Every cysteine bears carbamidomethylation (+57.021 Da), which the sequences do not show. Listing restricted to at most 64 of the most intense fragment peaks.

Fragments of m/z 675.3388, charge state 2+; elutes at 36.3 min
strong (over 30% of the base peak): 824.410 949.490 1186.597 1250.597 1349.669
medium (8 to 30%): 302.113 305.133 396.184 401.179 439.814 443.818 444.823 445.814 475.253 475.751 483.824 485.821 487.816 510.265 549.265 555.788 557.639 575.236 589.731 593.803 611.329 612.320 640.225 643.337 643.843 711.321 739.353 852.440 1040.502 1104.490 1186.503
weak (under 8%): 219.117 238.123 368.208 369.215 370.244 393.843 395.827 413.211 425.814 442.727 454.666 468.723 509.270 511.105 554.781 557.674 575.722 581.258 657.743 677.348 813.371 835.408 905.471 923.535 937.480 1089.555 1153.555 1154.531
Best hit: VPGM(+15.99)PLSDQYVK 99%
PTMs: oxidation on M4
Elemental formula: C60H96N14O19S
Theoretical neutral mass: 1348.6697 Da
Precursor error: -4.9 ppm
Explained intensity: 47%
Bond coverage: 7 of 11
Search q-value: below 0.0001
Measured neutral mass: 1348.663 Da
Ion assignments: 302.11 [int. PGM(+15.99)] | 401.18 [b4] | 475.25 [y8²⁺] | 643.34 [prec-CH4SO²⁺] | 643.84 [prec-CH4SO²⁺ 13C] | 739.35 [y6] | 813.37 [b8] | 835.41 [y7-NH3] | 852.44 [y7] | 949.49 [y8] | 1104.49 [b10] | 1153.56 [y10] | 1186.60 [y11-CH4SO] | 1250.60 [y11] | 1349.67 [prec]

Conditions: The sample under study is from Bos taurus. The sample: strain: Holstein (donor dams); material: pooled embryos; setting: developed in vivo; time: blastocyst. The peptides result from digestion with trypsin. The data come from timsTOF Pro.